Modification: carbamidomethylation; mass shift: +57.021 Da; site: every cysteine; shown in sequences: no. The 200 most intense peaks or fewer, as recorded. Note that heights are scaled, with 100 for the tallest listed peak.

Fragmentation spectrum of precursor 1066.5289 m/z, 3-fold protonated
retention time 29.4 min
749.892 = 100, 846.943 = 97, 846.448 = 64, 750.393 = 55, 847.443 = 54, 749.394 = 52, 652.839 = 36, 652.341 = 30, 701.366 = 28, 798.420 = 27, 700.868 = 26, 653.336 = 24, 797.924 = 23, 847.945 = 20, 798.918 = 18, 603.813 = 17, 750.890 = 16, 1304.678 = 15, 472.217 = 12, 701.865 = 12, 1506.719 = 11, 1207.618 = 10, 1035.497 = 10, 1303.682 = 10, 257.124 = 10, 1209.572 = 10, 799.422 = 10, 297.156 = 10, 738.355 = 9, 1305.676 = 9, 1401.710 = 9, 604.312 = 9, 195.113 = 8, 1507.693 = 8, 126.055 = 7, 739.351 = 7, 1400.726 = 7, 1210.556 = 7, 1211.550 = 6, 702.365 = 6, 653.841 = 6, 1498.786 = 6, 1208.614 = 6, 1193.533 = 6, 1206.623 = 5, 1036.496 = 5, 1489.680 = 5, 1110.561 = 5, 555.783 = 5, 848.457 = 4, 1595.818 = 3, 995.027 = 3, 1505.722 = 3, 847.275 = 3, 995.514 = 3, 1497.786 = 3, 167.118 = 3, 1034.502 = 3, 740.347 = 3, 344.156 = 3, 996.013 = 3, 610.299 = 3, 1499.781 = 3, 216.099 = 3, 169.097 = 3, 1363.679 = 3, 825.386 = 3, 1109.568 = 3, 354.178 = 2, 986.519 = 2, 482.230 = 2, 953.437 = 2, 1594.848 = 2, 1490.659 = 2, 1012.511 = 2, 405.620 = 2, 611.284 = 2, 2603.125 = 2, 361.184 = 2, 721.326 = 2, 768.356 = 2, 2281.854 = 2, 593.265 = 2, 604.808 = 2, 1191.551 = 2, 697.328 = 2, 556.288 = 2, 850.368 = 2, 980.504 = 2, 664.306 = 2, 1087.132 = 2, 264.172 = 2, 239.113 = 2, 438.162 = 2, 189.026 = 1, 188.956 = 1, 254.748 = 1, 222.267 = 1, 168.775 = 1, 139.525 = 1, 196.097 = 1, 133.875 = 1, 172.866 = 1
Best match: SQQQPQQQQQPAQ[Deamidated]PPPPPPPPQQQQQQK, probable, 90%
Modified residues: deamidation on Q13
Formula: C137H213N43O46
Matched intensity: 65%
Cleavages seen: 15 of 27
Order not fixed by the main ion series: S1-Q2, P5-Q6, P11-Q13, P21-K28
Peak annotations: y8 1012.51, y9 1109.57, y10 1206.62, y10++ 603.81, y11 1303.68, y11++ 652.34, y12 1400.73, y12++ 700.87, y13 1497.79, y13++ 749.39, y14 1594.85, y14++ 797.92, y15++ 846.45, y18++ 995.03, y24++ 1363.68, b2 216.10, b3 344.16, b4 472.22, b6 697.33, b7 825.39, b8 953.44, b10 1209.57, b13 1506.72, b10-H2O 1191.55, b13-NH3 1489.68, internal QPA 297.16, internal QQP 354.18, internal PQQQQ 610.30, internal PQQQQQ 738.36, y10++ isotope 604.31, y10++ 2nd isotope 604.81, y11++ isotope 652.84, y11++ 2nd isotope 653.34, y11++ 3rd isotope 653.84, y12++ isotope 701.37, y12++ 2nd isotope 701.87, y12++ 3rd isotope 702.37, y14++ isotope 798.42, y14++ 2nd isotope 798.92, y14++ 3rd isotope 799.42, y15++ isotope 846.94, y15++ 2nd isotope 847.44, y15++ 3rd isotope 847.95, y11 isotope 1304.68, y11 2nd isotope 1305.68

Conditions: Sampled organism(s): Homo sapiens. Acquired with HCD fragmentation.